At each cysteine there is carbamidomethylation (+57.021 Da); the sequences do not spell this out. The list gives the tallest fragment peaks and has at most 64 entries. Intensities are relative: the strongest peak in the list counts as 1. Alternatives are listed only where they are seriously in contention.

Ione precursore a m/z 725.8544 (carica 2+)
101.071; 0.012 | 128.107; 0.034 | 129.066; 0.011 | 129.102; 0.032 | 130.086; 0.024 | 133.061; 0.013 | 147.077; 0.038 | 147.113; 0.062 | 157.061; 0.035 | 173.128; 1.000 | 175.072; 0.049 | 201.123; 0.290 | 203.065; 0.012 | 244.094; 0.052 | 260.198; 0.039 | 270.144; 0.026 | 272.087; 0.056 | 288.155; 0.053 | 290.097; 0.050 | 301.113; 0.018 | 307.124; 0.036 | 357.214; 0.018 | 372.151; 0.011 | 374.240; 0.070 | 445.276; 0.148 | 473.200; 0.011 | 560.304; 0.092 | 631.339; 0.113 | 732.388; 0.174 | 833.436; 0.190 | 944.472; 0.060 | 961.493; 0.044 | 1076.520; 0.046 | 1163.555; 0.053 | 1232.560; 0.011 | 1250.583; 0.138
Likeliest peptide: SISSDQTTAN[+0.9840]ANIK (very high)
Mods: deamidation on N10 | Theoretical neutral mass: 1449.6947 Da | Share of listed intensity explained: 96% | Precursor neutral mass: 1449.694 Da
Identified fragments: 101.071: immonium Q; 129.102: y1-H2O; 130.086: y1-NH3; 147.077: SS-CO internal; 147.113: y1; 157.061: SS-H2O internal; 173.128: a2; 175.072: SS internal; 201.123: b2; 203.065: SD internal; 244.094: DQ internal; 260.198: y2; 270.144: b3-H2O; 272.087: SSD-H2O internal; 288.155: b3; 290.097: SSD internal; 301.113: N[+0.9840]AN internal; 357.214: y3-NH3; 372.151: AN[+0.9840]AN internal; 374.240: y3; 445.276: y4; 560.304: y5; 631.339: y6; 732.388: y7; 833.436: y8; 944.472: y9-NH3; 961.493: y9; 1076.520: y10; 1163.555: y11; 1250.583: y12

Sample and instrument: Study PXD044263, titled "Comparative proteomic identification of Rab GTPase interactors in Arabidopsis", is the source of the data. Organism: Arabidopsis thaliana. Digested with trypsin. Instrument for these spectra: Q Exactive.